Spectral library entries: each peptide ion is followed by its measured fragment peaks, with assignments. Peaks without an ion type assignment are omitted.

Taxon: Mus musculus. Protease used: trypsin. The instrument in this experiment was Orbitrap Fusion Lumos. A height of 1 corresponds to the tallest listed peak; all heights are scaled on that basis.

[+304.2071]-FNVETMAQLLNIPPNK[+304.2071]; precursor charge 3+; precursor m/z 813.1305
120.080	0.105 Imm-F
305.214	0.127 cleaved tag
451.319	0.246 y1
565.362	0.135 y2
662.415	0.405 y3
665.394	0.165 b3
759.467	1.000 y4
794.436	0.315 b4
877.473	0.408 b5-H2O
895.483	0.624 b5
1008.512	0.191 b6-H2O
1026.523	0.151 b6
1097.560	0.309 b7
1225.617	0.131 b8
1338.702	0.081 b9
Reliability: 0.99